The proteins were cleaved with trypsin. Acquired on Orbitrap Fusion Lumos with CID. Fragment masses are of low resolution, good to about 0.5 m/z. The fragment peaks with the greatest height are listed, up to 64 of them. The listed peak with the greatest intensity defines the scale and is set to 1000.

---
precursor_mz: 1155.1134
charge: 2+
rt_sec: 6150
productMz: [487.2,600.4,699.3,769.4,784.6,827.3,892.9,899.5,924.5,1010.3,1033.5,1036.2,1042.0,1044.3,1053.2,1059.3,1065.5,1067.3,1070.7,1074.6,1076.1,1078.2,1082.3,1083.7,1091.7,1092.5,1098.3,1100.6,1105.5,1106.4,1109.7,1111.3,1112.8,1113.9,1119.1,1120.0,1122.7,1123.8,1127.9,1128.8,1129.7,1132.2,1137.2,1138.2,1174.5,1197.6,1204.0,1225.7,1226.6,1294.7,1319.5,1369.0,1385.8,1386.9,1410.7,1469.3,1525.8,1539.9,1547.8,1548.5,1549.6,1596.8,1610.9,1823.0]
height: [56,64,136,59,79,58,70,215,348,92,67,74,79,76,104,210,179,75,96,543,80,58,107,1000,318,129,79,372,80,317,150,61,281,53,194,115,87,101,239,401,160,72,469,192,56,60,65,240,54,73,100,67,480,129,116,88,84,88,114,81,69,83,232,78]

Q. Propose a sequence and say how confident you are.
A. [TMT6plex]-GTVLLADNVIC[Carbamidomethyl]PGAPDFLAH [secure, 99%]

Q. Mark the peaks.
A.
699.3,y6
827.3,y8 +GA
924.5,y9 +P
1197.6,y11 +IC[Carbamidomethyl]
1410.7,y13 +NV
1525.8,y14 +D
1596.8,y15 +A
600.4,b4
784.6,b6 +LA
899.5,b7 +D
1112.8,b9 +NV
1225.7,b10 +I
1385.8,b11 +C[Carbamidomethyl]
1539.9,b13 +PG
1610.9,b14 +A
1113.9,b9 isotope
1226.6,b10 isotope
1386.9,b11 isotope